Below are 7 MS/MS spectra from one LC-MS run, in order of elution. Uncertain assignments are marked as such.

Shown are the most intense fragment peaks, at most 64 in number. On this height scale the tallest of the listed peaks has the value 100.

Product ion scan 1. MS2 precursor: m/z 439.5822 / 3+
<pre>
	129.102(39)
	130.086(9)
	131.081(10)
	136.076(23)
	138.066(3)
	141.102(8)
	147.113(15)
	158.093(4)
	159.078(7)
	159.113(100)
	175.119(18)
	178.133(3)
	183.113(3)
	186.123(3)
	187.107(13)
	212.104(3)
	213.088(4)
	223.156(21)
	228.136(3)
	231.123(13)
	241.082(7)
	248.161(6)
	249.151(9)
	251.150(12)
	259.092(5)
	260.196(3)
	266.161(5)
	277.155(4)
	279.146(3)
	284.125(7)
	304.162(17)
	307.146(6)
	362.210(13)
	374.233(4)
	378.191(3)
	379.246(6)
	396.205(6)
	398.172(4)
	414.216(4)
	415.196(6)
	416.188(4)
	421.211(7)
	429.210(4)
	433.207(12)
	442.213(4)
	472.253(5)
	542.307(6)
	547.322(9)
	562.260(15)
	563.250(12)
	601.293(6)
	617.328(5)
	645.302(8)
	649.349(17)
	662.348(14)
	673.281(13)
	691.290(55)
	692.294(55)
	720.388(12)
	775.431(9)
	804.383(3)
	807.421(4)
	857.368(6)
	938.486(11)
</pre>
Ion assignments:
  147.113 y1 +K
  248.161 y2 +T
  547.322 y4 +K(cam)N
  662.348 y5 +D
  775.431 y6 +I
  938.486 y7 +Y
  266.161 b2 +KH
  379.246 b3 +I
  542.307 b4 +Y
  129.102 y1-H2O
  130.086 y1-NH3
  136.076 immonium Y
Proposed peptides: {"KHIYIDK(cam)NTK": "moderate"}

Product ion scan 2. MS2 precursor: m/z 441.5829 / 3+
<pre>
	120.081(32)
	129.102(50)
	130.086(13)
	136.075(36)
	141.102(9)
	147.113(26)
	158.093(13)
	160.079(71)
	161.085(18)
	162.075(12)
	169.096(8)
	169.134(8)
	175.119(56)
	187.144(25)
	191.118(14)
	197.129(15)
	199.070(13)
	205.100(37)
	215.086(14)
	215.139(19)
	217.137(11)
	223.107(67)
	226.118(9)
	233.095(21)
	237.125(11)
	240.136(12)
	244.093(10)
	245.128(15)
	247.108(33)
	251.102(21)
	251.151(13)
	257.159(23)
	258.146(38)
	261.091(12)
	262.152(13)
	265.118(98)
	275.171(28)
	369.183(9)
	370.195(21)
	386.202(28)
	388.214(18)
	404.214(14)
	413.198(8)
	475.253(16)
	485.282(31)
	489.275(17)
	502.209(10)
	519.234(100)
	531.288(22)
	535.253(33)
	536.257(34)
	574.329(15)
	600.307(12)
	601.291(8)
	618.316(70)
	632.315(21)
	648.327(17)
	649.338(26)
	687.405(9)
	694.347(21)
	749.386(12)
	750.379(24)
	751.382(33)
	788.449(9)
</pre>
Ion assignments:
  175.119 y1 +R
  475.253 y3 +K(cam)D
  574.329 y4 +V
  687.405 y5 +L
  788.449 y6 +T
  251.151 b2 +HL
  388.214 b3 +H
  158.093 y1-NH3
  370.195 b3-H2O
  618.316 b5-H2O
  120.081 immonium F
Proposed peptides: {"HLHFTLVK(cam)DR": "moderate"}

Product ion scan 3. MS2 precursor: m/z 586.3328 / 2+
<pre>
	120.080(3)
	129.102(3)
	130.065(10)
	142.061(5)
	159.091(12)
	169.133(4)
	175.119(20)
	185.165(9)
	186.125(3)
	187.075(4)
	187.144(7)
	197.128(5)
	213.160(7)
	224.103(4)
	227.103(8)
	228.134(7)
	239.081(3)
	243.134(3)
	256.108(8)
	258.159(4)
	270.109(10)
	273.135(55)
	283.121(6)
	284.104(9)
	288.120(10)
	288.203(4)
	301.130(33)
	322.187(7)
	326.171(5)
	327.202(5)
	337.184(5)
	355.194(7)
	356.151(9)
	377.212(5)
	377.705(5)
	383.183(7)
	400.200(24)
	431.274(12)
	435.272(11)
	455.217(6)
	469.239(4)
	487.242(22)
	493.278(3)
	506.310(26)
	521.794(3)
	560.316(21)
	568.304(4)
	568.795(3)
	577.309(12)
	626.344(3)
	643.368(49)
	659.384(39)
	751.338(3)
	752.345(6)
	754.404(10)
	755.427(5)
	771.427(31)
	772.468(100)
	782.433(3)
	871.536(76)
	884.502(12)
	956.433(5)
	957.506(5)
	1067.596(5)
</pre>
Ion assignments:
  175.119 y1 +R
  431.274 y3 +K(cam)A
  560.316 y4 +E
  659.384 y5 +V
  772.468 y6 +L
  871.536 y7 +V
  301.130 b2 +NW
  400.200 b3 +V
  283.121 b2-H2O
  284.104 b2-NH3
  273.135 a2
  185.165 VL-CO internal
  213.160 VL internal
  159.091 immonium W
Proposed peptides: {"NWVLVEK(cam)AR": "moderate"}

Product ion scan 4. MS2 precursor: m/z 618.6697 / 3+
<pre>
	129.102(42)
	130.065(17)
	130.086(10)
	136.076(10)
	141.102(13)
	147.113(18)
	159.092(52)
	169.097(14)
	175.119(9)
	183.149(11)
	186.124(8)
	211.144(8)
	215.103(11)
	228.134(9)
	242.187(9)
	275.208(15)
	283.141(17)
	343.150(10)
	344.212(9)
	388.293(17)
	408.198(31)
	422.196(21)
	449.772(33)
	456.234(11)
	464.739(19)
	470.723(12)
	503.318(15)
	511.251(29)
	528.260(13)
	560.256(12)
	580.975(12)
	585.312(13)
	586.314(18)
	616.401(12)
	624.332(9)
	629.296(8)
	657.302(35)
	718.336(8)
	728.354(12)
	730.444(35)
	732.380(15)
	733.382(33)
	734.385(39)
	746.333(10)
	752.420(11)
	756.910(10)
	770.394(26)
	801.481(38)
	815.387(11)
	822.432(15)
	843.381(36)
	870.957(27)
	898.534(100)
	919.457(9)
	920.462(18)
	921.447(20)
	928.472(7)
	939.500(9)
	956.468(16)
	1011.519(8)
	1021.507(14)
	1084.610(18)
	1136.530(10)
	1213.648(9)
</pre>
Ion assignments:
  147.113 y1 +K
  275.208 y2 +K
  388.293 y3 +L
  503.318 y4 +D
  616.401 y5 +L
  730.444 y6 +N
  801.481 y7 +A
  898.534 y8 +P
  449.772 y8^2
  1084.610 y9 +W
  1213.648 y10 +E
  756.910 y12^2 +NK(cam)
  822.432 y13^2 +M
  870.957 y14^2 +P
  580.975 y14^3
  211.144 b2 +LP
  456.234 b4 +MN
  770.394 b6 +K(cam)E
  956.468 b7 +W
  129.102 y1-H2O
  130.086 y1-NH3
  183.149 a2
  928.472 a7
  141.102 PA-CO internal
  169.097 PA internal
  228.134 NL internal
  242.187 LK internal
  283.141 PAN internal
  511.251 PANLD internal
  528.260 PMNK(cam) internal
  624.332 PANLDL internal
  657.302 PMNK(cam)E internal
  843.381 PMNK(cam)EW internal
  159.092 immonium W
Proposed peptides: {"LPMNK(cam)EWPANLDLKK": "strong"}
Modified residues: carbamidomethylation on K5; Matched intensity: 63%; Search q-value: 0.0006; Species: Mus musculus; Residues whose order the peaks leave open: none

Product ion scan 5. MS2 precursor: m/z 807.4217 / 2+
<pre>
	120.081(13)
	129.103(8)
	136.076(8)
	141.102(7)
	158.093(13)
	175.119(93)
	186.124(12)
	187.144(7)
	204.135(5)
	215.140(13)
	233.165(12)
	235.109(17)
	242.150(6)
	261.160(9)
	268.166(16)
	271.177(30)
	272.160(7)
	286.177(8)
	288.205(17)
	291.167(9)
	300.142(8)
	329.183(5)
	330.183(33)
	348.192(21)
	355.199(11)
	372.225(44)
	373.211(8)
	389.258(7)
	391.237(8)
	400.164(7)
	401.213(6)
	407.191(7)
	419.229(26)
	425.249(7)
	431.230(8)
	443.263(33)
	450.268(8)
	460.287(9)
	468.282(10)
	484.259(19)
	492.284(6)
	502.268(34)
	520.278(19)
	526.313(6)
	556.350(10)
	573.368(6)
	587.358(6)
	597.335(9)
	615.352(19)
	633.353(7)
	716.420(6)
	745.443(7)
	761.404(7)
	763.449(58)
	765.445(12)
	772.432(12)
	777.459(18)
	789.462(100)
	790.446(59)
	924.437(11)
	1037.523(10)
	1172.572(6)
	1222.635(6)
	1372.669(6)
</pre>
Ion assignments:
  204.135 y2 +GK
  291.167 y3 +S
  419.229 y4 +Q
  924.437 y8
  1037.523 y9 +I
  1222.635 y10 +K(cam)
  261.160 b2 +FL
  129.103 y1-H2O
  186.124 y2-H2O
  401.213 y4-H2O
  233.165 a2
  120.081 immonium F
  136.076 immonium Y
Proposed peptides: {"FLMK(cam)IYDQVQSGK": "weak"}

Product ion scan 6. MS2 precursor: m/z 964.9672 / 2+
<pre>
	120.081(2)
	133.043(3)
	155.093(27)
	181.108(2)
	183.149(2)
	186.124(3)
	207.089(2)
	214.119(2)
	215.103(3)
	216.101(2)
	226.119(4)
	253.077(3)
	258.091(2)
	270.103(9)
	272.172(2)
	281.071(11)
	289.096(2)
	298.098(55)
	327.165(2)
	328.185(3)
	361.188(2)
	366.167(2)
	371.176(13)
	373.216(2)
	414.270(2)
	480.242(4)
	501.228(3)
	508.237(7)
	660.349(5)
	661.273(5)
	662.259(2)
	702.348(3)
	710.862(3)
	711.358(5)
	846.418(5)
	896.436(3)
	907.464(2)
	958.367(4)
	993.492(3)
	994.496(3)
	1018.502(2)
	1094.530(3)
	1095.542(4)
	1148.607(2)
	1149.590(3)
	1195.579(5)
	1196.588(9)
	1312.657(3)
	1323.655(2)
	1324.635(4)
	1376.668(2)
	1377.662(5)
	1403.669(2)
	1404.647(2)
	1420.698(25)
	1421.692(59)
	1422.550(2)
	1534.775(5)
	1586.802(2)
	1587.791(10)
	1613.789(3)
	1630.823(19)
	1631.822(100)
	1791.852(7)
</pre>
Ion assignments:
  272.172 y2 +PR
  373.216 y3 +T
  660.349 y6 +GMV
  846.418 y7 +W
  993.492 y8 +F
  1094.530 y9 +T
  1195.579 y10 +T
  1324.635 y11 +Q(deam)
  1421.692 y12 +P
  711.358 y12^2
  1534.775 y13 +L
  1631.822 y14 +P
  1791.852 y15 +C(cam)
  896.436 y15^2
  298.098 b2 +HC(cam)
  508.237 b4 +PL
  1403.669 y12-H2O
  1404.647 y12-NH3
  702.348 y12-H2O^2
  1613.789 y14-H2O
  270.103 a2
  480.242 a4
  258.091 C(cam)P internal
  371.176 C(cam)PL internal
  120.081 immonium F
  133.043 immonium C(cam)
  994.496 y8 isotope
  1095.542 y9 isotope
Proposed peptides: {"HC(cam)PLPQ(deam)TTFWGMVTPR": "strong"}
Modified residues: carbamidomethylation on C2 and deamidation on Q6; Matched intensity: 65%; Species: Mus musculus; Residues whose order the peaks leave open: G11-V13, P15-R16

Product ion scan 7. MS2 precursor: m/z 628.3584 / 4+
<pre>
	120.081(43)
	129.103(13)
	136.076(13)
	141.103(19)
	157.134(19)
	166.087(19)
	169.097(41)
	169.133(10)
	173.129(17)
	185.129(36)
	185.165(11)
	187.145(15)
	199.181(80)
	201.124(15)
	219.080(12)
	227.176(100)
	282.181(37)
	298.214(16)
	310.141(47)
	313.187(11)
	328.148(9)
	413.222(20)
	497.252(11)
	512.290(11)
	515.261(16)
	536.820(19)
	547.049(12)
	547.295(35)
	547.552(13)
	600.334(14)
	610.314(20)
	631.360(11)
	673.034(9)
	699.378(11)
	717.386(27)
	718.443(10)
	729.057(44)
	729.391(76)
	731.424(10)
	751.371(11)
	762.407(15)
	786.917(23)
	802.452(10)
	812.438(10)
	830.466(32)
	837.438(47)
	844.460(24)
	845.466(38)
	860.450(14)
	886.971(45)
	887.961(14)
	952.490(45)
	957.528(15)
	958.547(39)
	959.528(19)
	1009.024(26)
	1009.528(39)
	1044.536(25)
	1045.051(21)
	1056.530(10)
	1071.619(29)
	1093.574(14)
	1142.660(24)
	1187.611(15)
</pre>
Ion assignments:
  860.450 y7
  959.528 y8 +V
  536.820 y9^2 +I
  786.917 y13^2
  837.438 y14^2 +T
  886.971 y15^2 +V
  952.490 y16^2 +M
  1009.024 y17^2 +L
  673.034 y17^3
  1044.536 y18^2 +A
  729.057 y19^3 +P
  227.176 b2 +IL
  129.103 y1-H2O
  199.181 a2
  282.181 PAL internal
  413.222 PALM internal
  729.391 y19^3 isotope
  1009.528 y17^2 isotope
Proposed peptides: {"ILVPALMVTAEK(cam)DIVLRPEMSK": "very weak"}

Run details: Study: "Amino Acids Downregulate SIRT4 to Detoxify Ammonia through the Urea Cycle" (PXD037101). The sample was obtained from Mus musculus. Peptides were generated by digestion with trypsin. Instrument: Orbitrap Fusion Lumos, HCD.